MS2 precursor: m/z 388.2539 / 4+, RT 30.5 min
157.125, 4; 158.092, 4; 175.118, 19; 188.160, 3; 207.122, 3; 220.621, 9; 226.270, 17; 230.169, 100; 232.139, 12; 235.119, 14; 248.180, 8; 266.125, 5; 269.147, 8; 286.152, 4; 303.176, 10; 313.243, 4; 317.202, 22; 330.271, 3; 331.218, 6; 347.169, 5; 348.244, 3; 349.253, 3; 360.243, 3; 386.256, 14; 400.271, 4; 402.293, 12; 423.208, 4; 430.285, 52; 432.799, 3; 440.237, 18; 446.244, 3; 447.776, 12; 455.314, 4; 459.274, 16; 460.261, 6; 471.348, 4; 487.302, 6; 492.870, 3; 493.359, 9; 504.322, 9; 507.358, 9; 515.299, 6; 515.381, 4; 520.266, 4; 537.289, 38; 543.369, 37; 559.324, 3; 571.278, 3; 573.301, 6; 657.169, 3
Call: [TMT6plex]-SLLLK[TMT6plex]PHQR
Confidence in the match: 99%
Elemental formula: C65[13C]8H126N18[15N]2O16
Theoretical neutral mass: 1548.9870 Da
From protein: Serine/threonine-protein kinase PLK1 (PLK1, P53350)
Position in protein: 87-95
Species: Homo sapiens
Precursor neutral mass: 1548.986 Da
Residues the ladder does not order: none
Fragment ions:
158.092 → y1-NH3
175.118 → y1
207.122 → internal-PH-CO
220.621 → y3++
230.169 → cleaved tag
235.119 → internal-PH
266.125 → internal-HQ
269.147 → y4++
286.152 → y2-NH3
303.176 → y2
317.202 → b1
402.293 → a2
423.208 → y3-NH3
430.285 → b2
440.237 → y3
447.776 → y5++
455.314 → internal-K[TMT6plex]P
471.348 → internal-LK[TMT6plex]
504.322 → y6++
507.358 → b5++
520.266 → y4-NH3
537.289 → y4
543.369 → b3

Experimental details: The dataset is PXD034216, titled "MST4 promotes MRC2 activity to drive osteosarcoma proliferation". Sample species: Homo sapiens. Sample details: strain: SaOS-2; material: osteosarcoma cells; tmt mix: MST4 overexpression and empty vector control, three replicates each. Digestion was done with trypsin. The fragmentation method was HCD, and the measurements were made on Orbitrap Fusion.